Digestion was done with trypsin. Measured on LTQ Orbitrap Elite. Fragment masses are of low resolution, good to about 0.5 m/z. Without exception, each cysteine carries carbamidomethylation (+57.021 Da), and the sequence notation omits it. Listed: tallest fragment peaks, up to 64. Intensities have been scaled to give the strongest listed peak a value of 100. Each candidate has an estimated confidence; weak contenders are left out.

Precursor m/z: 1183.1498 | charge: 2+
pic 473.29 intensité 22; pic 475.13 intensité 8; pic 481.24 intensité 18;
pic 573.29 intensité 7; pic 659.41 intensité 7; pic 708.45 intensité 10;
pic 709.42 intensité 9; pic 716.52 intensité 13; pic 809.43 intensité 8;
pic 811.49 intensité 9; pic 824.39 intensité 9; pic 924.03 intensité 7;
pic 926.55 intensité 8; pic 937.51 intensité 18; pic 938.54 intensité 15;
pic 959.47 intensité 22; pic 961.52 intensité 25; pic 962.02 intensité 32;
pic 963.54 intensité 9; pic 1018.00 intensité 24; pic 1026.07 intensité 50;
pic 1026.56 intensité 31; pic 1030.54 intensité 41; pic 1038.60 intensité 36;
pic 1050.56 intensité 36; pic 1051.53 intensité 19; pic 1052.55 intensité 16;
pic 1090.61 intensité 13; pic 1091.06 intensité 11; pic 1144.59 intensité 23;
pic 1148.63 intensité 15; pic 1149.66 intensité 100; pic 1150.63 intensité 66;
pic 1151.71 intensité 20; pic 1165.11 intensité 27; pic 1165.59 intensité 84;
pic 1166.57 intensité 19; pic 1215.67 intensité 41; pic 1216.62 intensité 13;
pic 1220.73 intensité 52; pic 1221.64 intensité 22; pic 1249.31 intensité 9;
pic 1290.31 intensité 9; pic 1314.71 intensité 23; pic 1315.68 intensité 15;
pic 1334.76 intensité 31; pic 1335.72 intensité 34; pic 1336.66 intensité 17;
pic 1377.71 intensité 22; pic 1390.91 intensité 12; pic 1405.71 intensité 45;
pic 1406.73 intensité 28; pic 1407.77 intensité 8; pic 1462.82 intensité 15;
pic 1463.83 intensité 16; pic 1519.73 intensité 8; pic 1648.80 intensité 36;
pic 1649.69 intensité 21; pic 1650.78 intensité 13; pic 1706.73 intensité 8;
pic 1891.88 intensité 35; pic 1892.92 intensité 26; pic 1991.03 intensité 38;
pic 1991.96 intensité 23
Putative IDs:
* AIEEPLRQIVANAGGEGSVVLNK with an M+1 precursor - highly likely
PTMs: none | Elemental formula: C102H174N30O34 | Theoretical neutral mass: 2363.2809 Da | Matched intensity: 64% | Cleavages seen: 16 of 22 | Measured neutral mass: 2364.285 Da (M+1 peak) | Order not fixed by the main ion series: A1-I2, P5-R7, S18-V19, L21-K23
Matched peaks:
473.29  y4
659.41  y6
716.52  y7
959.47  y10
1030.54  y11
1144.59  y12
573.29  y12++
1215.67  y13
1314.71  y14
962.02  y19++
1026.07  y20++
1090.61  y21++
809.43  b7
937.51  b8
1050.56  b9
1149.66  b10
1220.73  b11
1334.76  b12
1405.71  b13
1462.82  b14
1519.73  b15
1648.80  b16
1891.88  b19
1991.03  b20
1051.53  b9 iso1
1150.63  b10 iso1
1216.62  y13 iso1
1221.64  b11 iso1
1315.68  y14 iso1
1406.73  b13 iso1
1463.83  b14 iso1
1649.69  b16 iso1
1892.92  b19 iso1
1991.96  b20 iso1